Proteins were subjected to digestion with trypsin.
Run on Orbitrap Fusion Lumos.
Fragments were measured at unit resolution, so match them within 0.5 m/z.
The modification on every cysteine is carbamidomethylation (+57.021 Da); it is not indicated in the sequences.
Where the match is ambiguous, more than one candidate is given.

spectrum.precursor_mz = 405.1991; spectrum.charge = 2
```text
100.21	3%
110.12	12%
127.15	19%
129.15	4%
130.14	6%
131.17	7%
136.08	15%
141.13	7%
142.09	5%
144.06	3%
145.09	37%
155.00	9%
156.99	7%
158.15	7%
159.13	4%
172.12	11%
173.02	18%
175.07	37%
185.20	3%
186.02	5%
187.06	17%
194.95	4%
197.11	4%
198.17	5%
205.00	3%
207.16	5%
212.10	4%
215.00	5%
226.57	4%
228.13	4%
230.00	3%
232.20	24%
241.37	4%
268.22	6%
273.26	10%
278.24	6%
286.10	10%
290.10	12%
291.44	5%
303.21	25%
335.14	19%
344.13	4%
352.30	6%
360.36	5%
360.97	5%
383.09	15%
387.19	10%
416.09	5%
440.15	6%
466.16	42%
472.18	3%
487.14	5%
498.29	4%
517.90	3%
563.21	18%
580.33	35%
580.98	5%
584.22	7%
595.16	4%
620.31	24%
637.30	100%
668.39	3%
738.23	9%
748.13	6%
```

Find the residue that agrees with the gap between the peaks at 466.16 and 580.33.
Here the gap is 114.17, a match for asparagine (N) with its residue mass of 114.04.

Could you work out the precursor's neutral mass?
The neutral mass is 808.384 Da, from (m/z − 1.00728) × 2.

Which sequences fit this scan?
  ATGNYAGR 99%

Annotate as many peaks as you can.
Imm-Y at 136.08, a2+ at 145.09, b2-H2O+ at 155.00, b2+ at 173.02, y1+ at 175.07, b3-H2O+ at 212.10, b3+ at 230.00, y2+ at 232.20, y3-NH3+ at 286.10, y3+ at 303.21, b4+ at 344.13, y4+ at 466.16, y5-NH3+ at 563.21, y5+ at 580.33, y6-NH3+ at 620.31, y6+ at 637.30, y7+ at 738.23

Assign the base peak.
What appears at m/z 637.30 is y6+, namely the last 6 residues (GNYAGR), charge 1+.

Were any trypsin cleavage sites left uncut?
No.

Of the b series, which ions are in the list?
b2, b3 and b4.

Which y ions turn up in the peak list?
y1, y2, y3, y4, y5, y6 and y7.